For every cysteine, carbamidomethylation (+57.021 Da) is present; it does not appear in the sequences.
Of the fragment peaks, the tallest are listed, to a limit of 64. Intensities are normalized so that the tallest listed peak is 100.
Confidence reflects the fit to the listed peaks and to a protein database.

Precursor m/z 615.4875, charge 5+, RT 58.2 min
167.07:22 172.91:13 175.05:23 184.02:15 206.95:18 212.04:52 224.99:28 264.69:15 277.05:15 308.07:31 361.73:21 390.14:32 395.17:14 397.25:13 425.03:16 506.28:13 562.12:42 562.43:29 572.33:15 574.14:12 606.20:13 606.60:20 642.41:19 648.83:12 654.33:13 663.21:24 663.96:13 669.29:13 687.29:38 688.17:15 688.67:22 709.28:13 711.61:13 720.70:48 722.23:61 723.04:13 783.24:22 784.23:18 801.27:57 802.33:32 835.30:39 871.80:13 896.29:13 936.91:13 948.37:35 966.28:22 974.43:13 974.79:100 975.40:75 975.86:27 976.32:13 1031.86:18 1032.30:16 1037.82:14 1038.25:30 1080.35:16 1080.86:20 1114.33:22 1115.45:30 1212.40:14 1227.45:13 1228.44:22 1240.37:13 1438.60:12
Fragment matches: 175.05 (y1) | 390.14 (y3) | 562.12 (y5) | 722.23 (y6) | 361.73 (y6^2) | 835.30 (y7) | 948.37 (y8) | 1240.37 (y10) | 974.79 (y16^2) | 1031.86 (y17^2) | 1080.86 (y18^2) | 720.70 (y18^3) | 224.99 (b2) | 425.03 (b4) | 572.33 (b5) | 687.29 (b6) | 801.27 (b7) | 506.28 (b9^2) | 206.95 (b2-H2O) | 308.07 (b3-H2O) | 783.24 (b7-H2O) | 896.29 (b8-H2O) | 688.17 (b6 iso1) | 723.04 (y6 iso1) | 802.33 (b7 iso1)
Candidate: HSTVFDNLPNPD[Dehydrated]DRKDYELLCGDNTR
ID confidence: possible
Other possibilities: HSTVFDNLPNPDD[Dehydrated]RKDYELLCGDNTR (unlikely); HSTVFDNLPNPDDRKD[Dehydrated]YELLCGDNTR (unlikely)
Too few site-determining ions to place the modification firmly.

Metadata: The proteins underwent trypsin digestion. Fragmentation was done with HCD. Fragment m/z values are accurate only to about 0.5.